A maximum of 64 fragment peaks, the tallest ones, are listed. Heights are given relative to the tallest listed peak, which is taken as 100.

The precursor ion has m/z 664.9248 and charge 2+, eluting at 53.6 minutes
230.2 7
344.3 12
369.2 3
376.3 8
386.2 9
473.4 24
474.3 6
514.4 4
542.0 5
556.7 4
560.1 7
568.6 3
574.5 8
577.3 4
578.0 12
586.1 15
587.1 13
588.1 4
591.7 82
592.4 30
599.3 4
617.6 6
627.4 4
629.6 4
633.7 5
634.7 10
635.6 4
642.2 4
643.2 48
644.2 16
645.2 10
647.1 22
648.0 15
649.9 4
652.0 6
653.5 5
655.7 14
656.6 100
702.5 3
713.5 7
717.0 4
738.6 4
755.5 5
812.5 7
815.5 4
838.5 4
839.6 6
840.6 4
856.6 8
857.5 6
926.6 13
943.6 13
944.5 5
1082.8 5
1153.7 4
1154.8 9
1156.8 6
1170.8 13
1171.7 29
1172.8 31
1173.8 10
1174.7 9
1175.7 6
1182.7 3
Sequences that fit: {"[+229.1629]-RQLQTPK[+229.1629]": "99%"}
Chemical formula: C53[13C]8H107N15[15N]2O15
Mass error: +0.7 ppm
Share of listed intensity explained: 19%
Neutral mass: 1327.835 Da
Residues the ladder does not order: none
Annotation: 376.3 = y1, 386.2 = b1, 473.4 = y2, 474.3 = y2+i, 514.4 = b2, 574.5 = y3, 599.3 = a3, 627.4 = b3, 702.5 = y4, 738.6 = b4-NH3, 755.5 = b4, 815.5 = y5, 838.5 = b5-H2O, 839.6 = b5-NH3, 840.6 = b5-NH3+i, 856.6 = b5, 857.5 = b5+i, 926.6 = y6-NH3, 943.6 = y6, 944.5 = y6+i

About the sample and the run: The sample was taken from Homo sapiens. Digested with trypsin. The fragmentation method was CID, and the measurements were made on Orbitrap Fusion. The fragment scans are low resolution (about ±0.5 m/z).